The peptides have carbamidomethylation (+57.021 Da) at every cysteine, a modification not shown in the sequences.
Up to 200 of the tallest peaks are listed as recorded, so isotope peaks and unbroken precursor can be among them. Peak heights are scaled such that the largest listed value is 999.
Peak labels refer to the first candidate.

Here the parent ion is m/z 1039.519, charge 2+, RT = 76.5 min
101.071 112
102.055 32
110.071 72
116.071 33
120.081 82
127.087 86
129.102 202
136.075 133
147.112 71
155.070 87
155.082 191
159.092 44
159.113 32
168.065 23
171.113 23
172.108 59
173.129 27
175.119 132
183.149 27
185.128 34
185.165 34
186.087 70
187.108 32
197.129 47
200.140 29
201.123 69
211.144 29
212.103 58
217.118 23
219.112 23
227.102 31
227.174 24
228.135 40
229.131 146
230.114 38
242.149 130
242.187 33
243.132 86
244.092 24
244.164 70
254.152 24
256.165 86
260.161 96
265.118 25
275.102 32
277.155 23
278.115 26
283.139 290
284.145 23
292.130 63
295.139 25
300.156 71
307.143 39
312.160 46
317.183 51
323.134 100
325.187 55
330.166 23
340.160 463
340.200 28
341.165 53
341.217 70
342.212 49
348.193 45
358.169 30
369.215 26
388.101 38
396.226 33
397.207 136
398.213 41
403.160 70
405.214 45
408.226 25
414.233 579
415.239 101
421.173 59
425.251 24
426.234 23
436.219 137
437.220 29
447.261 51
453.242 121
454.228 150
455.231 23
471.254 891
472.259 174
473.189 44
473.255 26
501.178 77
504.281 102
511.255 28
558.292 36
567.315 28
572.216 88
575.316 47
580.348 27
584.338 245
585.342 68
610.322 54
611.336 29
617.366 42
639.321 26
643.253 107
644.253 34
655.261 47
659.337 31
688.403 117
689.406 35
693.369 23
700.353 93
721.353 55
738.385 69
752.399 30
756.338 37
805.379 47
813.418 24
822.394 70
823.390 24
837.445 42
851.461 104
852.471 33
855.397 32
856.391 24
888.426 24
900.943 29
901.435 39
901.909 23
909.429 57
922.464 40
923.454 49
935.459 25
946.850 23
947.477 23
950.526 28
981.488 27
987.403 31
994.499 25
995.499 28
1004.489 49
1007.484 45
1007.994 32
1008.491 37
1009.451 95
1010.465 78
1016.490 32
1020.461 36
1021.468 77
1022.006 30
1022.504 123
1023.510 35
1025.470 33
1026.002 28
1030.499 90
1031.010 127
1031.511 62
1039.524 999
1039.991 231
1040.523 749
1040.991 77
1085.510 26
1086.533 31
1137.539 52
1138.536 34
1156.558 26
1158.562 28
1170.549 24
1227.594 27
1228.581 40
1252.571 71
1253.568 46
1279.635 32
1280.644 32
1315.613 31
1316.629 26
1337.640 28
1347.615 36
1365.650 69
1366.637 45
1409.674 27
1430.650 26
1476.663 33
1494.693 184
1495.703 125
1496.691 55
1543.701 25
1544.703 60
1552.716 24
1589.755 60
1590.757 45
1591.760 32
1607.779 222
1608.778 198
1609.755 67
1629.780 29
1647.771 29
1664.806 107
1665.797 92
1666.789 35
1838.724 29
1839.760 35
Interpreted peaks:
260.161  y2 +QL
317.183  y3 +G
414.233  y4 +P
471.254  y5 +G
584.338  y6 +I
242.187  b2 +KI
659.337  b6
822.394  b7 +Y
909.429  b8 +S
1022.504  b9 +L
1137.539  b10 +D
1252.571  b11 +D
1365.650  b12 +L
1494.693  b13 +E
1607.779  b14 +I
1664.806  b15 +G
242.149  y2-H2O
243.132  y2-NH3
300.156  y3-NH3
396.226  y4-H2O
397.207  y4-NH3
454.228  y5-NH3
567.315  y6-NH3
805.379  b7-NH3
1589.755  b14-H2O
1647.771  b15-NH3
900.943  b17-H2O(2+)
901.435  b17-NH3(2+)
1030.499  p-H2O(2+)
1031.010  p-NH3(2+)
127.087  int GP-CO
155.082  int GP
171.113  int IG
173.129  int IS-CO
186.087  int GQ
201.123  int IS
212.103  int GPG
244.092  int EN
283.139  int PGQ
325.187  int IGPG
330.166  int ISE
340.160  int GPGQ
473.189  int DDLE
101.071  Q immonium
102.055  E immonium
136.075  Y immonium
284.145  int PGQ+i
341.165  int GPGQ+i
398.213  y4-NH3+i
415.239  y4+i
455.231  y5-NH3+i
472.259  y5+i
585.342  y6+i
823.390  b7+i
1023.510  b9+i
1031.511  p-NH3(2+)+i
1138.536  b10+i
1253.568  b11+i
1495.703  b13+i
1590.757  b14-H2O+i
1591.760  b14-H2O+2i
1608.778  b14+i
1665.797  b15+i
1666.789  b15+2i
Match: KISENSYSLDDLEIGPGQL (99%)
Modified residues: none | Explained intensity: 46% | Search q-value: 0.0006 | Organism: Homo sapiens | Termini: one end was not made by the enzyme | Stretches of unproven order: K1-I2, S3-S6, Q18-L19

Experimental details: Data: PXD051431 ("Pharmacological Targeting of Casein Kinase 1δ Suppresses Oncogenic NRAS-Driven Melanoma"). Sample origin: Homo sapiens. Experimental condition: material: cells; treatment: bait: FLAG-S-USP46; extract: tandem affinity purification (anti-FLAG then S-protein). The peptides result from digestion with trypsin. The instrument in this experiment was Q Exactive; ions were fragmented by HCD.